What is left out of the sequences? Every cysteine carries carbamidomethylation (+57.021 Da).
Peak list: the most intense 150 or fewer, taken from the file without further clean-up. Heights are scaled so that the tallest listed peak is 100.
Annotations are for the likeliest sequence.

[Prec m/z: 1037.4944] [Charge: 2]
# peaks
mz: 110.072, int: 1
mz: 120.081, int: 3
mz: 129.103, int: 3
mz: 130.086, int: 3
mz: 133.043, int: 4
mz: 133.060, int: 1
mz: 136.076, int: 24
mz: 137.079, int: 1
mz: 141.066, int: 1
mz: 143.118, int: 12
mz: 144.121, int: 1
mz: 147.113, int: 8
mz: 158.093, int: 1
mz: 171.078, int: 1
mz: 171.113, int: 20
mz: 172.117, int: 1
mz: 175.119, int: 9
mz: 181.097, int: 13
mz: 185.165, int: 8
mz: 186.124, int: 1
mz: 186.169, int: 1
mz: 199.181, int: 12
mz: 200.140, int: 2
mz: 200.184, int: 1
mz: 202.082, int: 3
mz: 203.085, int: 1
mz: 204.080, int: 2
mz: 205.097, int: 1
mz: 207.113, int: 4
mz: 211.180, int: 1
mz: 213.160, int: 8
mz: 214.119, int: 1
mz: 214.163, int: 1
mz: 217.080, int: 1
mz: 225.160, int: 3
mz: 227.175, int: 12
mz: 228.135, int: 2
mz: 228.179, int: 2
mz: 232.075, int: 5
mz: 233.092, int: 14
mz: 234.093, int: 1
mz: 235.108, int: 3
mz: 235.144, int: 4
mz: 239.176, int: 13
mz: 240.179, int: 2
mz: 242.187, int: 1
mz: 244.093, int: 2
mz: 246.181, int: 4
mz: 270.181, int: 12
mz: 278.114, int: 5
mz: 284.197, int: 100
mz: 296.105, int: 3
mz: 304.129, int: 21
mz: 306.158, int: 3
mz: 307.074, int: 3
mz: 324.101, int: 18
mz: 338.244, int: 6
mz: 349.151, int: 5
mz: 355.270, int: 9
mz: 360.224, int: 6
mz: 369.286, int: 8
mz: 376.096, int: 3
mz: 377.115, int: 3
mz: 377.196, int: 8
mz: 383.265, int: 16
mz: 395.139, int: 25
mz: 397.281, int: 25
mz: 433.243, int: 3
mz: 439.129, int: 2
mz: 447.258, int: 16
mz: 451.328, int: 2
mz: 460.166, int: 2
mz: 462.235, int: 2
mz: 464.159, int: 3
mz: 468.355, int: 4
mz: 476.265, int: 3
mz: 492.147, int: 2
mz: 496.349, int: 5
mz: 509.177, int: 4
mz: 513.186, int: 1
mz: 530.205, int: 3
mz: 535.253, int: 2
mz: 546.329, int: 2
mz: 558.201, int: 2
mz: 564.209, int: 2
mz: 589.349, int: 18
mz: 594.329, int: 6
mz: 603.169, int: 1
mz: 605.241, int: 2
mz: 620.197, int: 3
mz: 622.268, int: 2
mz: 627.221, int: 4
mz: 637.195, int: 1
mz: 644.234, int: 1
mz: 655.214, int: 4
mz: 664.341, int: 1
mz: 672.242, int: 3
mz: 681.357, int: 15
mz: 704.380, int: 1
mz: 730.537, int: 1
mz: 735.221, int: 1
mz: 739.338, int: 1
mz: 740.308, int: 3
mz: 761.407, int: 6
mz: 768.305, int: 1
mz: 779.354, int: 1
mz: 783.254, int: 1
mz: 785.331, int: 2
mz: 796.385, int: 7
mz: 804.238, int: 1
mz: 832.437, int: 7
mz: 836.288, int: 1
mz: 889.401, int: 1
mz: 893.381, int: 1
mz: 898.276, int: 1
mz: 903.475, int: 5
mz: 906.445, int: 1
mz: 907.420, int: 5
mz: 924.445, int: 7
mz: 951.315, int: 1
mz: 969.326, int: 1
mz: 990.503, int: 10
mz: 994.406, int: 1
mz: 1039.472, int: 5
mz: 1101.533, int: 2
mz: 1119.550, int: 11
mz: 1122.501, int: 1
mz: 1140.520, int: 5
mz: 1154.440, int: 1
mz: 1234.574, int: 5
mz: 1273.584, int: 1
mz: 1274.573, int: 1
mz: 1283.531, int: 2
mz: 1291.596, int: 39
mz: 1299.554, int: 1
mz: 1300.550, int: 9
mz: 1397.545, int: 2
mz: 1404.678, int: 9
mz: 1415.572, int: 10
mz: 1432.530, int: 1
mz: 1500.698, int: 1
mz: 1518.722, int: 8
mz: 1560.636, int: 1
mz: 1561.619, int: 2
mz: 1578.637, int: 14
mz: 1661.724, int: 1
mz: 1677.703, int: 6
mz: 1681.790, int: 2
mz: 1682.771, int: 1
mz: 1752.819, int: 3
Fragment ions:
120.081,Imm-F
129.103,y1-H2O
130.086,y1-NH3
133.043,Imm-C(cam)
136.076,Imm-Y
137.079,Imm-Y isotope
143.118,a2
144.121,a2 isotope
147.113,y1
171.113,b2
172.117,b2 isotope
185.165,int. IV-CO
186.124,int. NV-CO
186.169,int. IV-CO isotope
199.181,int. II-CO
200.184,int. II-CO isotope
202.082,int. SN
203.085,int. SN isotope
207.113,int. SF-CO
213.160,int. IV
214.119,int. NV
214.163,int. IV isotope
217.080,int. TD
227.175,int. II
228.179,int. II isotope
235.108,int. SF
244.093,int. DQ
246.181,y2
284.197,b3
349.151,int. FSN
360.224,y3
369.286,a4
377.115,int. DCT
397.281,b4
439.129,int. YDC
447.258,y4
460.166,int. TDQD
468.355,a5
496.349,b5
594.329,y5
681.357,y6
779.354,y7-NH3
796.385,y7
907.420,y8-NH3
924.445,y8
1039.472,y9
1122.501,y10-H2O
1140.520,y10
1283.531,y11-NH3
1300.550,y11
1415.572,y12
1560.636,y13-H2O
1561.619,y13-NH3
1578.637,y13
1677.703,y14
Match: GIIIVYDCTDQDSFSNVK
Chance of being right: 0.99
PTMs: only the fixed ones; Calculated monoisotopic mass: 2072.9725 Da; Error: +0.9 ppm; Share of listed intensity explained: 50%; Cleavages seen: 16 of 17; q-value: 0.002; Residues the ladder does not order: G1-I2

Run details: The study covers Spodoptera frugiperda and Trichoplusia ni. The enzyme used for digestion was trypsin. Charge deconvolution was applied to those fragments whose charge was readable.